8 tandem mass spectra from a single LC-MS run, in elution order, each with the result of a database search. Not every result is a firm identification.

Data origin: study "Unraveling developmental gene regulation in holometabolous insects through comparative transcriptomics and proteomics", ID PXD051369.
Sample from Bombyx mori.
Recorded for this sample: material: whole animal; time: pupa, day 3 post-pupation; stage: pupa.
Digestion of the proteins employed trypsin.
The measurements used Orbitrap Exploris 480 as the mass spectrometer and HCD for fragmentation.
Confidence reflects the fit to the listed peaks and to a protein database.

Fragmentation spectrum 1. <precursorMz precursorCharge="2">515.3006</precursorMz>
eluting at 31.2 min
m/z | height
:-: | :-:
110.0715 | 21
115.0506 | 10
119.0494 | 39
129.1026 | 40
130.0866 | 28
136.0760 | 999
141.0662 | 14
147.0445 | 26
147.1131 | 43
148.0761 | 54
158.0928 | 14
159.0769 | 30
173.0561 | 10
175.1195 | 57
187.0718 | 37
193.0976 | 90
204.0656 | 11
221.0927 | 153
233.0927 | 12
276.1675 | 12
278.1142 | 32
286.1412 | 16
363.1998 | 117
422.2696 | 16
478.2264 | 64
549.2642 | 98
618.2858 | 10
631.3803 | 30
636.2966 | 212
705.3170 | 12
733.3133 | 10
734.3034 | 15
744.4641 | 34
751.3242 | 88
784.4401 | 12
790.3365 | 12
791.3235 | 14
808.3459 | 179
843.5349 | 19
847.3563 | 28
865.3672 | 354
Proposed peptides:
1. GEVIK[Carbamidomethyl]EAVK (0.35)
Assigned peaks: y(1)-H2O 129.10, y(1)-NH3 130.09, y(1) 147.11, a(2) 159.08, b(2) 187.07, b(3) 286.14, y(7)++ 422.27, y(5) 631.38, y(6) 744.46, y(7) 843.53

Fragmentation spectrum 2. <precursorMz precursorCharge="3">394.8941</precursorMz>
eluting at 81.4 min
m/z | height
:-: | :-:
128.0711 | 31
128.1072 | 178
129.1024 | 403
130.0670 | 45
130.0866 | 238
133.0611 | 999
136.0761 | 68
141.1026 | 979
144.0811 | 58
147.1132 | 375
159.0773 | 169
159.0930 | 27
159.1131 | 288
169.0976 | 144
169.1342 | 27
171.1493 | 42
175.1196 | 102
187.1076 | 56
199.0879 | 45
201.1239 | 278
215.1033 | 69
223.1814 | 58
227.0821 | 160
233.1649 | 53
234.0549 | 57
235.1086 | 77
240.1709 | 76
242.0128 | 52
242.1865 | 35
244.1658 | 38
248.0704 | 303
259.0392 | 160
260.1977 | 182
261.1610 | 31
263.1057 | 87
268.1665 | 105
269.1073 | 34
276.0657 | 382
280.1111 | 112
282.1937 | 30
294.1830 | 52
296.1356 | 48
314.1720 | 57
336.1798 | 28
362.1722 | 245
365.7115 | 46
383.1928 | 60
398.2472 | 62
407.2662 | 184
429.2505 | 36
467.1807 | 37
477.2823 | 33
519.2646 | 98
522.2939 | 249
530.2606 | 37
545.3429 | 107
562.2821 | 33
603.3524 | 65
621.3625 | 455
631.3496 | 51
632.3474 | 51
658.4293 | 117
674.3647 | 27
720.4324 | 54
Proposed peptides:
1. DIASHLSALVR picked at isotope +1 (0.55)
Assigned peaks: y(1) 175.12, a(2) 201.12, y(7)++ 398.25, y(9)++ 477.28, y(5) 545.34, y(6) 658.43

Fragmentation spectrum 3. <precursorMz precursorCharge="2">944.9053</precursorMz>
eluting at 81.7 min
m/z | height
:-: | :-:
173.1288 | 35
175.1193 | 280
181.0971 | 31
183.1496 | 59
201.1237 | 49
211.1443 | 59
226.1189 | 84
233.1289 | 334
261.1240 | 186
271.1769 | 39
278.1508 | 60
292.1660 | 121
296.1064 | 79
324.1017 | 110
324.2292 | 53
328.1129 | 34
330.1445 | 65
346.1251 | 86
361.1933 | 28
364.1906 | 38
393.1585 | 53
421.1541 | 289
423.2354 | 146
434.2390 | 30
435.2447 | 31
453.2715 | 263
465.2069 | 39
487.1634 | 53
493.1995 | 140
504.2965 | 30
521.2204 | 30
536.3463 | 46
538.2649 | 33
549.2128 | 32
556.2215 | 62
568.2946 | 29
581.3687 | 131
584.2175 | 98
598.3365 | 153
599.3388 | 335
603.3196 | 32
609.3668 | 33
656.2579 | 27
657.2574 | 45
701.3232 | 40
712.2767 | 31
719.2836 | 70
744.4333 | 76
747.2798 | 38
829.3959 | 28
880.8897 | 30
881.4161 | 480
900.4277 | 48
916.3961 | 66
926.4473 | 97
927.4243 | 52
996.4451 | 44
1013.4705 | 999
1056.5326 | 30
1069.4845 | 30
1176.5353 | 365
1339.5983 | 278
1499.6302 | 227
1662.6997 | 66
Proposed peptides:
1. GAPYC[Carbamidomethyl]YYPSQYDTFR picked at isotope +1 (0.99)
Theoretical neutral mass: 1886.7934 Da; Backbone bonds with an ion: 9 of 14; Source protein: Uncharacterized protein (A0A8R2C9N6)
Assigned peaks: y(1) 175.12, b(3) 226.12, internal-PYC[Carbamidomethyl] 421.15, y(3) 423.24, internal-YC[Carbamidomethyl]Y 487.16, a(5) 521.22, y(4) 538.26, b(5) 549.21, internal-PYC[Carbamidomethyl]Y 584.22, y(5) 701.32, b(6) 712.28, internal-PYC[Carbamidomethyl]YY 747.28, y(8)-NH3 996.45, y(8) 1013.47, y(9) 1176.54, y(10) 1339.60, y(11) 1499.63, y(12) 1662.70

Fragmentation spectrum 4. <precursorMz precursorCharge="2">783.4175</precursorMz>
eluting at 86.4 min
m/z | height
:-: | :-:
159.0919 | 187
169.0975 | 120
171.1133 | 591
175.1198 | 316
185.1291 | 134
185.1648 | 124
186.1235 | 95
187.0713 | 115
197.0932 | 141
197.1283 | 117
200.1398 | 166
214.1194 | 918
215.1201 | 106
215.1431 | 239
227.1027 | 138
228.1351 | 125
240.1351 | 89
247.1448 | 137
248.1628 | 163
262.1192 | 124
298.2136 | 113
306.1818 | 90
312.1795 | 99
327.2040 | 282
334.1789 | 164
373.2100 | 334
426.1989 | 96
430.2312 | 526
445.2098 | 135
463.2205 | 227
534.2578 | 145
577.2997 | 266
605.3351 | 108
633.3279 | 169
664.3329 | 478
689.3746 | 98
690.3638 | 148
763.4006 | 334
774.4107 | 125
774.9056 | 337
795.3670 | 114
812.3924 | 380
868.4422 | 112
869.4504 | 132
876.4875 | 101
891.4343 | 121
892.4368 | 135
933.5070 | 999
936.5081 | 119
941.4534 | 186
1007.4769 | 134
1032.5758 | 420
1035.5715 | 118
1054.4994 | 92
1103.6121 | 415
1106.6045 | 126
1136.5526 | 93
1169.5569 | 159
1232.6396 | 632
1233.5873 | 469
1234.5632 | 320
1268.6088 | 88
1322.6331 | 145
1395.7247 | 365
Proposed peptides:
1. [Acetyl]-KYEAVGIVSFGPEK (0.85)
Theoretical neutral mass: 1564.8137 Da; Backbone bonds with an ion: 11 of 13
Assigned peaks: b(1) 171.11, internal-PE 227.10, internal-AVG 228.14, a(2) 306.18, b(2) 334.18, y(3) 373.21, y(4) 430.23, b(3)-H2O 445.21, b(3) 463.22, b(4) 534.26, y(5) 577.30, a(5) 605.34, b(5) 633.33, y(6) 664.33, y(7) 763.40, precursor-H2O++ 774.41, precursor-NH3++ 774.91, y(8) 876.49, y(9) 933.51, y(10) 1032.58, y(11) 1103.61, y(13) 1395.72

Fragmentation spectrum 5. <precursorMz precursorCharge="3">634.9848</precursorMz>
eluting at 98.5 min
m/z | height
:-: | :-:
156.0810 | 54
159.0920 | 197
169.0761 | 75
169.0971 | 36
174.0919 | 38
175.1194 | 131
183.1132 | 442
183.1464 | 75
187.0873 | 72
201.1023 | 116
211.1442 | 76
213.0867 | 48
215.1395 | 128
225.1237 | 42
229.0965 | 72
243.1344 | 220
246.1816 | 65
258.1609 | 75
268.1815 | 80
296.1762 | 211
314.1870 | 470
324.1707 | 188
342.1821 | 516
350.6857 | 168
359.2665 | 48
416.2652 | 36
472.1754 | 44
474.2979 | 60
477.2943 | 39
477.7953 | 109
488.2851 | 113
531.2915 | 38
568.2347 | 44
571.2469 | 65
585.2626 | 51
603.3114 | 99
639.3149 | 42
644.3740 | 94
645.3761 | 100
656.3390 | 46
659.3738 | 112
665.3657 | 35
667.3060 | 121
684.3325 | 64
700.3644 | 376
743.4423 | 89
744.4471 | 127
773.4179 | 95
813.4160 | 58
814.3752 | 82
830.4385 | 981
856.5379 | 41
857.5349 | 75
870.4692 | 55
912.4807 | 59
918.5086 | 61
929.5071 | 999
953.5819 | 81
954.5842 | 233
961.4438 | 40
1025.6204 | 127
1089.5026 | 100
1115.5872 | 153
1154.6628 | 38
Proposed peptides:
1. LEEHSAFFAGLPDVVDR picked at isotope +1 (0.99)
Theoretical neutral mass: 1900.9319 Da; Backbone bonds with an ion: 10 of 16
Assigned peaks: y(1) 175.12, a(2) 215.14, b(2)-H2O 225.12, b(2) 243.13, y(6)++ 350.69, y(4) 488.29, y(5) 603.31, a(6) 639.31, b(6) 667.31, y(6) 700.36, b(7) 814.38, y(8) 870.47, b(8) 961.44, b(10) 1089.50

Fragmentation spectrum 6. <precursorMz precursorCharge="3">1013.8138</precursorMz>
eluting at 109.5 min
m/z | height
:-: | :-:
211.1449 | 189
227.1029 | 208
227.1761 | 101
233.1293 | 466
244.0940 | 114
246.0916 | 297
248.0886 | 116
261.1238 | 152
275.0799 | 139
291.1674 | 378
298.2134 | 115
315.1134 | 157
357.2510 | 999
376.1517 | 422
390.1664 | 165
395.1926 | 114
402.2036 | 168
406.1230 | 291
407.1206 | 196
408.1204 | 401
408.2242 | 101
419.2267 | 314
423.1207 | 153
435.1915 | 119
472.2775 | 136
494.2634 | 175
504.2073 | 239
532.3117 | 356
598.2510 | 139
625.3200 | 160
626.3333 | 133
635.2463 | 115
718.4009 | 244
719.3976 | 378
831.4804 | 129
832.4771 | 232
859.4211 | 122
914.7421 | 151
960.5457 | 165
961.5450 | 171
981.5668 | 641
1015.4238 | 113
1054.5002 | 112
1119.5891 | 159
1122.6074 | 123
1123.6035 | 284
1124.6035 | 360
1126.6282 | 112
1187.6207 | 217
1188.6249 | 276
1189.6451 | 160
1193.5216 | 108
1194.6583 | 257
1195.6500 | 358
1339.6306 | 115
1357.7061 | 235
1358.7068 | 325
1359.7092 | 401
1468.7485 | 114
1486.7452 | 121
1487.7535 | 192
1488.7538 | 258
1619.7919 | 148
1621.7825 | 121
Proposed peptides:
1. ALLPYDQM[Oxidation]TMEDFYDAHPDLALDPIK picked at isotope +1 (0.30)
2. ALLPYDQMTM[Oxidation]EDFYDAHPDLALDPIK picked at isotope +1 (0.30)
The fragments leave the site open.
Assigned peaks (first sequence): b(3) 298.21, y(3) 357.25, y(4) 472.28, y(9) 981.57

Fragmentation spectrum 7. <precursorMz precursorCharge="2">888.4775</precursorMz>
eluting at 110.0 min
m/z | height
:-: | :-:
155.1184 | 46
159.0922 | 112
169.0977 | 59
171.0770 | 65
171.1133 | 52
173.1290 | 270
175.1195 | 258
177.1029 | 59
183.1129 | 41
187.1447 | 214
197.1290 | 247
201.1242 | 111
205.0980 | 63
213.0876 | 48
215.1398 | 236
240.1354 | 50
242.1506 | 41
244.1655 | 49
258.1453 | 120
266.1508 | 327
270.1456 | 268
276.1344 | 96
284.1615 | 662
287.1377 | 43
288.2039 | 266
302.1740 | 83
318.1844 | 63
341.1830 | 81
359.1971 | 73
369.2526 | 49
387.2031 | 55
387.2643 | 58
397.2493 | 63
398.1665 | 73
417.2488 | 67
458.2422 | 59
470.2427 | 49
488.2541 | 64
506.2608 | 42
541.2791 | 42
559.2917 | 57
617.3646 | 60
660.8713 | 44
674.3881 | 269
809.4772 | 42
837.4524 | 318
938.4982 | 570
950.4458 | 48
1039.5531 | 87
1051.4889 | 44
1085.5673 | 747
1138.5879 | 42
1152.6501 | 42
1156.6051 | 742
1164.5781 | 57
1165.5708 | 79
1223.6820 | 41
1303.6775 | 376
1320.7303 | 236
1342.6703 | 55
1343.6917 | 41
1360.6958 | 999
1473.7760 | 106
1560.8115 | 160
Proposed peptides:
1. ITSIGFAFTYGTVEIR picked at isotope +1 (0.99)
Theoretical neutral mass: 1773.9301 Da; Backbone bonds with an ion: 13 of 15; Source protein: p50 protein (693016, Q17233)
Assigned peaks: internal-IG 171.11, internal-SI-CO 173.13, y(1) 175.12, internal-GF-CO 177.10, internal-SI-H2O 183.11, a(2) 187.14, b(2)-H2O 197.13, internal-SI 201.12, internal-GF 205.10, b(2) 215.14, internal-SIG-H2O 240.14, internal-SIG 258.15, internal-GFA 276.13, b(3)-H2O 284.16, y(2) 288.20, b(3) 302.17, internal-IGF 318.18, internal-TSIG 359.20, b(4)-H2O 397.25, y(3) 417.25, y(5) 617.36, y(6) 674.39, b(8) 837.45, b(9) 938.50, y(9) 1085.57, y(10)-H2O 1138.59, y(10) 1156.61, y(11) 1303.68, y(12) 1360.70, y(13) 1473.78, y(14) 1560.81

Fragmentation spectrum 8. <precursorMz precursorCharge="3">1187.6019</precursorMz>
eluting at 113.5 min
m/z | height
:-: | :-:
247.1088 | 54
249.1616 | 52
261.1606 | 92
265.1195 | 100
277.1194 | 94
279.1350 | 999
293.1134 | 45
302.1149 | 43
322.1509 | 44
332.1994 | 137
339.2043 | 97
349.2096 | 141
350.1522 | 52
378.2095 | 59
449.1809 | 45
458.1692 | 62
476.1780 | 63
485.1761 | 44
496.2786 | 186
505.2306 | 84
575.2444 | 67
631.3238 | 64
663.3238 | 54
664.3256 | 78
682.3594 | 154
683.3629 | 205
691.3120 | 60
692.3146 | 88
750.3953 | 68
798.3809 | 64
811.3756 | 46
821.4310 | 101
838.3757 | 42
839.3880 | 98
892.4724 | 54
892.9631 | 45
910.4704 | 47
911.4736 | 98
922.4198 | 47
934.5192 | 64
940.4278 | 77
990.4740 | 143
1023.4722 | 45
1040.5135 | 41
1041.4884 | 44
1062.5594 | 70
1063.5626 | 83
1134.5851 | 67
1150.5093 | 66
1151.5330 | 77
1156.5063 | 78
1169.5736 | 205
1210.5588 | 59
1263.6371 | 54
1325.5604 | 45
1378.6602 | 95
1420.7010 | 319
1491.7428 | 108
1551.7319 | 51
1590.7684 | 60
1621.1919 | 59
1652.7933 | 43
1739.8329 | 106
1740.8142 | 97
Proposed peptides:
1. FIALKPKPQ[Deamidated]GDDISSADWVLDEAELASLFNNR (0.65)
2. FIALKPKPQGDDISSADWVLDEAELASLFNNR picked at isotope +1 (0.25)
The extra dalton could be deamidation or an isotope peak.
Source protein: Aminotransferase class I/classII large domain-containing protein (101742893, A0A8R2ANJ4)
Assigned peaks (first sequence): b(2) 261.16, b(3) 332.20, y(6) 750.40, y(7) 821.43, b(17)++ 892.96, y(8) 934.52, y(9) 1063.56, y(10) 1134.59, y(11) 1263.64, y(12) 1378.66, y(13) 1491.74